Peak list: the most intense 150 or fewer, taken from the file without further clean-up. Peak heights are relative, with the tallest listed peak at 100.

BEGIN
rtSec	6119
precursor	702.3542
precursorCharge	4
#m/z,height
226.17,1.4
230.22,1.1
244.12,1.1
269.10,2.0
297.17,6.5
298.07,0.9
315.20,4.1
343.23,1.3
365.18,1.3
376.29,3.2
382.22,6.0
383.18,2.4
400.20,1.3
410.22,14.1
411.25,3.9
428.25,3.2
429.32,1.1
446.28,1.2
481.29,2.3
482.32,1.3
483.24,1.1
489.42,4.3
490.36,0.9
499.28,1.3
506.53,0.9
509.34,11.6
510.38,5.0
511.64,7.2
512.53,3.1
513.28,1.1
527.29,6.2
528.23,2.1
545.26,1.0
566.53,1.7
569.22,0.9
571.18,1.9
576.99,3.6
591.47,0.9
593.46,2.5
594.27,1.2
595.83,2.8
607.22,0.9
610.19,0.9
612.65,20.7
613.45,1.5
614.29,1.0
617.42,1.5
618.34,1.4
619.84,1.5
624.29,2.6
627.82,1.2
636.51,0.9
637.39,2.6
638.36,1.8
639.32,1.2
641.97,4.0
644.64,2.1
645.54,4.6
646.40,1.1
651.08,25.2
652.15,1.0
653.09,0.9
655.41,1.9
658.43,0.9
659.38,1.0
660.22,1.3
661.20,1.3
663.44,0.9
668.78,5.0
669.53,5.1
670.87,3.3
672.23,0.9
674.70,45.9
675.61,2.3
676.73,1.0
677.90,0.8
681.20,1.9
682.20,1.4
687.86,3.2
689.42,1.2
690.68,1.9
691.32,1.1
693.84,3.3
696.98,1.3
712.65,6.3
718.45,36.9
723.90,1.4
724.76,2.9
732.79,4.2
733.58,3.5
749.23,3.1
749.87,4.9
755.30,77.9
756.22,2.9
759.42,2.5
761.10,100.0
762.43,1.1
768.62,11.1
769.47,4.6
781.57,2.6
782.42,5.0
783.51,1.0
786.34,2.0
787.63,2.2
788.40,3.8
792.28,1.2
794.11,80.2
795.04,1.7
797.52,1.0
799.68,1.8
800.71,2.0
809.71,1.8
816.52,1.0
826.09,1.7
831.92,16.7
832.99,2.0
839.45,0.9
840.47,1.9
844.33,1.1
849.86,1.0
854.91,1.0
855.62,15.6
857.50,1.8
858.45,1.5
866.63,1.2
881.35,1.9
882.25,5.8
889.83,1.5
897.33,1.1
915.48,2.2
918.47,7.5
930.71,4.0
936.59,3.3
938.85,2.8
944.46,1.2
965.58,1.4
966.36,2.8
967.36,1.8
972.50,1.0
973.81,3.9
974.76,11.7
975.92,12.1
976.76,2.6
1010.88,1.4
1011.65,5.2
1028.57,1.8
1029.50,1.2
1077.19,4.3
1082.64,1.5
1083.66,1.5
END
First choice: ENALVQMADGNQAQLAMSHLNGHK[TMT6plex] (confidence 0.99)
Theoretical neutral mass: 2805.3853 Da
Protein: Polypyrimidine tract-binding protein 1 (PTBP1, P26599)
Measured neutral mass: 2805.388 Da
Order taken from the database: E1-A3, D9-Q12, A13-H23
Annotation: 315.20 b3 | 376.29 y1 | 410.22 b4-H2O | 428.25 b4 | 429.32 b4+i | 509.34 b5-H2O | 510.38 b5-H2O+i | 527.29 b5 | 528.23 b5+i | 612.65 y15³⁺ or y9²⁺ | 651.08 y16³⁺ | 674.70 y17³⁺ | 718.45 y18³⁺ | 761.10 y19³⁺ | 768.62 y12²⁺ | 794.11 y20³⁺ | 975.92 y16²⁺

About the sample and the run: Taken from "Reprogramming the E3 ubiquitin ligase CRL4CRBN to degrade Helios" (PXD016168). The analysed material came from Homo sapiens. Sample details: run type: fraction series; strain: Jurkat; material: cells; health: T-cell acute lymphoblastic leukemia cell line; time: 4 hours; tmt channels: vehicle (DMSO) x3, ALV1 1 µM, ALV2 1 µM; fraction: 8. The enzyme used for digestion was trypsin. Mass spectrometer Orbitrap Fusion Lumos, fragmentation CID. Expect fragment mass errors of up to 0.5 m/z.